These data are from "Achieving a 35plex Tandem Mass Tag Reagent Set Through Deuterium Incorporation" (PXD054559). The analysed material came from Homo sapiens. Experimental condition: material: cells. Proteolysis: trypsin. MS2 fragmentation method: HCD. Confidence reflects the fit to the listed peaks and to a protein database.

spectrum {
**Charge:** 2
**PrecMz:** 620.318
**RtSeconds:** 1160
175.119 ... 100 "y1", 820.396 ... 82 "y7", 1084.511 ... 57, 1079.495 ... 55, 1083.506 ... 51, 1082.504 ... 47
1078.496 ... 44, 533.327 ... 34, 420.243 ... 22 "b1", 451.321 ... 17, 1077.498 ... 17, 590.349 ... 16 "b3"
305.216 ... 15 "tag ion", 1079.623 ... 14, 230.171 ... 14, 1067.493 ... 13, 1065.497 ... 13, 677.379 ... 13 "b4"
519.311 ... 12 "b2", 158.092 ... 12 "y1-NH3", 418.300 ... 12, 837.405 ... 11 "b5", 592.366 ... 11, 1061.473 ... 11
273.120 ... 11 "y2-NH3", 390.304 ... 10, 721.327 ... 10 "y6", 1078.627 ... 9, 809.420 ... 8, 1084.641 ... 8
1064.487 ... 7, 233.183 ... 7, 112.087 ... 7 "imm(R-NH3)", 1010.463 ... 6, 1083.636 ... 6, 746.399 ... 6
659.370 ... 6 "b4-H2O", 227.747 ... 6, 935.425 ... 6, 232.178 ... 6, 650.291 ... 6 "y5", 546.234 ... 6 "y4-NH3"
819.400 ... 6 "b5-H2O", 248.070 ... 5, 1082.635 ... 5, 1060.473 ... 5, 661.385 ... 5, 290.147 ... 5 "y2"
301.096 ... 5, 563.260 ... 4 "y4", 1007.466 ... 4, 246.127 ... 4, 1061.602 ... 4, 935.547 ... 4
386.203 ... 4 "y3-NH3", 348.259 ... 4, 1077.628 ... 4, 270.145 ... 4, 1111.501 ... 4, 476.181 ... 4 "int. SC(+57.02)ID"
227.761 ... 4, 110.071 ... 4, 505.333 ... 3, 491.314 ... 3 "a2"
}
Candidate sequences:
1. (+304.21)-DVASC(+57.02)IDR, high, 99%
Modified residues: a TMTpro tag on the N-terminus and carbamidomethylation on C5
Molecular formula: C44[13C]7H87N13[15N]2O18S
Calculated mass: 1238.6250 Da
Share of listed intensity explained: 39%
Bond coverage: 7 of 7
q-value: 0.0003
Protein: Sorting nexin-7 (SNX7, Q9UNH6)
Stretches of unproven order: none